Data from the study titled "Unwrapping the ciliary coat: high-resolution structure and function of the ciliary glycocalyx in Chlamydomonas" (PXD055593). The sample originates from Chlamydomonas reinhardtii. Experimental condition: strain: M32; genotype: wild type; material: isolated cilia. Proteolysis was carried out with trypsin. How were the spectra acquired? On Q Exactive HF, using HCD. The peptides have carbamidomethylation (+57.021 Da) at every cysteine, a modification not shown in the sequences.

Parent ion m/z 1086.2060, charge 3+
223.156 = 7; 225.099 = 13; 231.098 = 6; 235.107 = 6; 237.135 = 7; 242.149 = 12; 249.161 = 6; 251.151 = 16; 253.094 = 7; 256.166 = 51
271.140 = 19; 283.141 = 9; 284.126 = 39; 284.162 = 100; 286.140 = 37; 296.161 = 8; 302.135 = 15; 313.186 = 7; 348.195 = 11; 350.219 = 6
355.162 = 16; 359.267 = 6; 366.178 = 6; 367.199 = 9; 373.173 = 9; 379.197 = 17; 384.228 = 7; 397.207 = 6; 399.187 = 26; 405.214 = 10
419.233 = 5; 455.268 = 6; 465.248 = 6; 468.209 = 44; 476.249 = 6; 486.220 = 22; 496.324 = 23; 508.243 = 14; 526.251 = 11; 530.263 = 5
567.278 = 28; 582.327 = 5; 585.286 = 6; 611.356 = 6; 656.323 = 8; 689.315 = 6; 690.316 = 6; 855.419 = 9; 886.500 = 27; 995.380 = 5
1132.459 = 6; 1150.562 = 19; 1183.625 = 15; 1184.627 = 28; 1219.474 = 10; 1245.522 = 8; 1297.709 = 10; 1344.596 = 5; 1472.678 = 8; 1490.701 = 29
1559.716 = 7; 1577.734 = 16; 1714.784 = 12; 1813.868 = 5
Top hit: [Acetyl]-AAVDSVAQALAYLQVHSPQDGTSMYDHLVK
Est. probability: 90%
Could also be: n/a
Formula: C143H222N38O47S; Monoisotopic mass: 3255.5870 Da; Error: +2.8 ppm; Share of listed intensity explained: 75%; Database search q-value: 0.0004; Source protein: Flagellar radial spoke protein 4 (RSP4, Q01656); Location: 2-31; Species: Chlamydomonas reinhardtii; Neutral mass: 3255.596 Da; Residues the ladder does not order: A1-V3, Q8-A9, L10-Q14, P18-D20, G21-Y25, L28-K30
Fragment matches:
* 223.156 = int(HL-CO)
* 225.099 = int(HS)
* 235.107 = int(AY)
* 237.135 = int(VH)
* 242.149 = int(LQ)
* 251.151 = int(HL)
* 253.094 = int(DH)
* 256.166 = a_3
* 271.140 = int(AQA)
* 284.126 = int(VDS-H2O)
* 284.162 = b_3
* 286.140 = int(AVD)
* 302.135 = int(VDS)
* 313.186 = int(QAL)
* 348.195 = int(LAY)
* 350.219 = int(HLV)
* 359.267 = y_3
* 366.178 = int(DHL)
* 373.173 = int(AVDS)
* 379.197 = y_6-NH3++
* 384.228 = int(AQAL)
* 399.187 = b_4
* 405.214 = int(YLQ)
* 419.233 = int(ALAY)
* 465.248 = int(DHLV)
* 468.209 = b_5-H2O
* 476.249 = int(AYLQ)
* 486.220 = b_5
* 496.324 = y_4
* 567.278 = b_6-H2O
* 585.286 = b_6
* 611.356 = y_5
* 656.323 = b_7
* 855.419 = b_9
* 1150.562 = y_10
* 1472.678 = y_13-H2O
* 1490.701 = y_13
* 1559.716 = y_14-H2O
* 1577.734 = y_14
* 1714.784 = y_15
* 1813.868 = y_16